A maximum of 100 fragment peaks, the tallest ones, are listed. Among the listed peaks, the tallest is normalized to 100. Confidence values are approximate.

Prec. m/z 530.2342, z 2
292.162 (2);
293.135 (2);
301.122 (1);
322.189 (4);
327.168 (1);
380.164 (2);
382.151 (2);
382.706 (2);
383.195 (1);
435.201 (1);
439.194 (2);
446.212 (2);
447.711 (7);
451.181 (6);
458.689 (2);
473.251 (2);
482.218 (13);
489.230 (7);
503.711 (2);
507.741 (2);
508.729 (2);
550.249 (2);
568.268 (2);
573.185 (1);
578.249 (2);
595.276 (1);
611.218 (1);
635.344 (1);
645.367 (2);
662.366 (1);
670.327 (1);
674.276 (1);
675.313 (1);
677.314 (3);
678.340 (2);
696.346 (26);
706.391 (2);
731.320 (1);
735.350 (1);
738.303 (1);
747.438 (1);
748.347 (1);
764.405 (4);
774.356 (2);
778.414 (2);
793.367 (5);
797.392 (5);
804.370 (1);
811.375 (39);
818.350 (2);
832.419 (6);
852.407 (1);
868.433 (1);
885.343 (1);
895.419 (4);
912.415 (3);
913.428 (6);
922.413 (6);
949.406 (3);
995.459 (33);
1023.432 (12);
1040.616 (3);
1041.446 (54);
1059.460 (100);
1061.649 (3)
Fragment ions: 322.189: y2+ +FR, 482.218: y3+ +C(cam), 696.346: y4+ +K(hib), 811.375: y5+ +D, 912.415: y6+ +T, 578.249: b4+, 885.343: b6+ +C(cam)F, 678.340: y4-H2O+, 793.367: y5-H2O+, 447.711: y6-H2O++, 674.276: b5-CH4SO+, 1059.460: precursor+
Best match: M(ox)TDK(hib)C(cam)FR - probable, 90%
Formula: C43H70N12O15S2
Calculated monoisotopic mass: 1058.4525 Da
Error: +1.3 ppm
Intensity explained: 48%
Bond coverage: 6 of 6
Source protein: Mitochondrial import inner membrane translocase subunit Tim13 (Timm13, P62075)
Protein positions: 42-48
Precursor neutral mass: 1058.454 Da

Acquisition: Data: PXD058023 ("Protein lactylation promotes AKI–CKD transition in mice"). The sample analysed here came from Mus musculus. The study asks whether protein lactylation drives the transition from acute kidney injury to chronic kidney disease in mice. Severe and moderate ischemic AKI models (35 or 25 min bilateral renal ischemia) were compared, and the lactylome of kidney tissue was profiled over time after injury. Recorded for this sample: material: kidney. Proteins were digested with trypsin. Data were collected on timsTOF Pro. Multiply charged fragments may be listed at their singly charged m/z, since the data were charge-deconvoluted.